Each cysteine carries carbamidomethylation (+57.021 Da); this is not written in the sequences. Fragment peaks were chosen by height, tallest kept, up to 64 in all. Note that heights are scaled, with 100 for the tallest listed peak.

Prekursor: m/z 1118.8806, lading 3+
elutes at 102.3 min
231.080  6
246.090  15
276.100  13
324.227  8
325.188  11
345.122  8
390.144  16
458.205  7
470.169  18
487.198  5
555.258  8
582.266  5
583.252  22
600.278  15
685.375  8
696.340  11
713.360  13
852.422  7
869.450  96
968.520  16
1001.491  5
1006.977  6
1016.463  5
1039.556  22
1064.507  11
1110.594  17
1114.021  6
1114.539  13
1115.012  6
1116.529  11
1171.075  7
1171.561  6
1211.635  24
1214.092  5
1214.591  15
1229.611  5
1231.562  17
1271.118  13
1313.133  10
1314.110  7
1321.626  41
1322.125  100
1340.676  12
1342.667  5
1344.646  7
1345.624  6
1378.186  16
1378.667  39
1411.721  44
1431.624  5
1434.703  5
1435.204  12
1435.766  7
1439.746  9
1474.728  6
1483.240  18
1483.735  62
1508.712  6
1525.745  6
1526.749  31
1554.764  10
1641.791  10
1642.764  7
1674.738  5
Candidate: SGMNPLITNSLVN(+0.98)RTDDNAETAAVPSYSFIR (confidence 0.55); alternatively SGMNPLITNSLVNRTDDN(+0.98)AETAAVPSYSFIR (confidence 0.45)
Observed mass: 3353.620 Da
Labelled peaks, taking the likeliest candidate: y24^2 iso1 (1322.125), y7 (869.450), y27^2 iso1 (1483.735), y13 (1411.721), y24^2 (1321.626), y11 (1211.635), b6-NH3 (583.252), y9 (1039.556), y27^2 (1483.240), b5-NH3 (470.169), y10 (1110.594), b4 (390.144), y25^2 (1378.186), y8 (968.520), internal MN (246.090), b6 (600.278), y23^2 (1271.118), b3 (276.100), b7 (713.360), y12 (1340.676), y26^2 iso1 (1435.204), internal NPL (325.188), b7-NH3 (696.340), y19^2 (1064.507), y24-NH3^2 (1313.133), internal PLI (324.227), y5 (685.375), y7-NH3 (852.422), y27-NH3^2 (1474.728), y18^2 (1006.977), y20^2 (1114.021), y14 (1525.745), y14-NH3 (1508.712), b5 (487.198), y22^2 (1214.092), b13 (1342.667), y26^2 (1434.703), b6-H2O (582.266)

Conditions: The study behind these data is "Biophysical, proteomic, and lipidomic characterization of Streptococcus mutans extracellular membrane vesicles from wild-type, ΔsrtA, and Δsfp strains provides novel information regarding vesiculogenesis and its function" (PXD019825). Sample species: Streptococcus mutans serotype C. The sample: material: cytoplasmic membrane; medium: Terleckyj defined medium; genotype: srtA deletion. enzyme=trypsin. Data acquired on Q Exactive HF.